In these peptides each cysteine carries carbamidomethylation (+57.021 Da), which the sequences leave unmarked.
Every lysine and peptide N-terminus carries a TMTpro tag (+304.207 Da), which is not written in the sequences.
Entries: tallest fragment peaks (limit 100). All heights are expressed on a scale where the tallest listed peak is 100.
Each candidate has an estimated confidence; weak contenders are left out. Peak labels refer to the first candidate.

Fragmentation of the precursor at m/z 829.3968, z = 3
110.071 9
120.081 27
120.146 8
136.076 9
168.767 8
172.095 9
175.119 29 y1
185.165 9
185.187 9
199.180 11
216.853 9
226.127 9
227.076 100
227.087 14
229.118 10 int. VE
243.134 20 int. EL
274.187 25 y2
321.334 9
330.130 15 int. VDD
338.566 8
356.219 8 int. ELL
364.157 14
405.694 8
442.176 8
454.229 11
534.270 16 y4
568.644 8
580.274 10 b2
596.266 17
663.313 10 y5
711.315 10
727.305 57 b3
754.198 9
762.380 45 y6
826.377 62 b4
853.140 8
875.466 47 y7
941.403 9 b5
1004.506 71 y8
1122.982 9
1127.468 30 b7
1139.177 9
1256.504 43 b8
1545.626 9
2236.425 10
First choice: CDM(+15.99)VDDAELLELVEMEVR
Estimated probability: 0.99
Molecular formula: C97[13C]7H173N23[15N]2O38S3
Theoretical neutral mass: 2485.1711 Da
Error: -1.0 ppm
Share of listed intensity explained: 57%
Precursor neutral mass: 2485.169 Da

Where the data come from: The digest was prepared with trypsin. Spectra from Orbitrap Exploris 480. Fragments with a clear isotope pattern were recalculated as singly charged ions.